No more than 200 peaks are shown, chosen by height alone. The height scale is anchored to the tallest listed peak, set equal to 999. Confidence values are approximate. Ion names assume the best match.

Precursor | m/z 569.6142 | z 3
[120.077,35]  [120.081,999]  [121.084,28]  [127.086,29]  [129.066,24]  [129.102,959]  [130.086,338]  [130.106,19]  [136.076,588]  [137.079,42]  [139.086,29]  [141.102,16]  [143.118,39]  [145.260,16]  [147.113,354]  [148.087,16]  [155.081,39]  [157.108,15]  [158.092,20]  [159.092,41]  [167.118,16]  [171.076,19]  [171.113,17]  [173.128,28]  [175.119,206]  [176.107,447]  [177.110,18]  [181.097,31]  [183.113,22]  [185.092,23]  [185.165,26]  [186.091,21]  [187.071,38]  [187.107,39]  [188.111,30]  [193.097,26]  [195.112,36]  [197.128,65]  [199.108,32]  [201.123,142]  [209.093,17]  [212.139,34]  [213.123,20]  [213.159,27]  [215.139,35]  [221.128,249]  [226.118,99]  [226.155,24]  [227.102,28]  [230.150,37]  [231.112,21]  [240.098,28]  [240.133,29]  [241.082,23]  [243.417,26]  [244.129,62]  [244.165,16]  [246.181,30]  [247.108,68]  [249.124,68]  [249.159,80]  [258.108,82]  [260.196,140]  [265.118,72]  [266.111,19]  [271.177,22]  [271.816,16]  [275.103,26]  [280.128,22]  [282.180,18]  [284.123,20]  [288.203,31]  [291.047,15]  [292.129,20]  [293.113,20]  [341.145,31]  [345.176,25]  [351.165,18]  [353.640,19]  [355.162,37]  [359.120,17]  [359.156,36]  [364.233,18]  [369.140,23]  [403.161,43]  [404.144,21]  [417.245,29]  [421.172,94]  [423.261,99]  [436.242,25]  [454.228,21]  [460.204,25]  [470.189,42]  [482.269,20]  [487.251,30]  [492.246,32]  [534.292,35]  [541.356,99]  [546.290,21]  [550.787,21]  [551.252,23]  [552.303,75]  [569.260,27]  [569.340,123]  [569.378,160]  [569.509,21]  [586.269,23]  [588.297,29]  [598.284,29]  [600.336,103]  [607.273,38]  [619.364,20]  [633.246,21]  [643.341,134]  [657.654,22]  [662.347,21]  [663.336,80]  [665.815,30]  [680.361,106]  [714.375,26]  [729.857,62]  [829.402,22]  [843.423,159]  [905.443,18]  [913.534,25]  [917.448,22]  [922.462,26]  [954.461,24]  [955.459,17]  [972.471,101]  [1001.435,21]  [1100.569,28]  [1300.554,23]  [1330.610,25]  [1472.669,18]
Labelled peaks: 120.081 = Imm-F | 129.102 = y1-H2O | 136.076 = Imm-Y | 147.113 = y1 | 130.086 = y1-NH3 | 221.128 = a2 | 843.423 = y6 | 260.196 = y2 | 680.361 = y5 | 972.471 = y7 | 423.261 = y3 | 421.172 = internal-EYQ | 258.108 = internal-QE | 663.336 = y5-NH3 | 552.303 = y4 | 265.118 = internal-EY-CO | 249.124 = b2 | 244.129 = internal-KD | 729.857 = y11 2+ | 403.161 = internal-EYQ-H2O | 137.079 = Imm-Y M+1 | 607.273 = b5 | 230.150 = internal-TK | 359.156 = internal-KDD | 534.292 = y4-H2O | 212.139 = internal-TK-H2O | 492.246 = b4 | 665.815 = y10 2+ | 487.251 = internal-KDDK | 1100.569 = y8 | 240.098 = internal-QE-H2O | 121.084 = Imm-F M+1 | 275.103 = internal-EY-H2O | 1330.610 = y10 | 460.204 = internal-TKDD | 345.176 = internal-TKD | 954.461 = y7-H2O | 662.347 = y5-H2O | 231.112 = b2-H2O | 550.787 = y8 2+ | 292.129 = internal-YQ | 293.113 = internal-EY | 130.106 = y1-H2O M+1 | 955.459 = y7-H2O M+1
Potential peptides:
* FTKDDKEYQEYLK, 99%
Calculated mass: 1705.8199 Da
Bonds covered: 11 of 12
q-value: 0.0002
Protein: RNA guanine-N7 methyltransferase activating subunit (Ramac, Q9CQY2)
Residues: 19-31
Species: Mus musculus
Order not shown by the fragments: F1-T2

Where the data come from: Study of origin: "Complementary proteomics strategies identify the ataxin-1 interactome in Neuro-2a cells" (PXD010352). Material from Mus musculus was analysed. Experimental condition: strain: Neuro-2a; material: cell lysate pulldown; genotype: GFP-ataxin-1[85Q] expression; treatment: arsenite; dose: 300 uM; time: 1 h arsenite after 24 h transfection; extract: GFP-trap pulldown. Enzyme: trypsin. Instrument for these spectra: Q Exactive.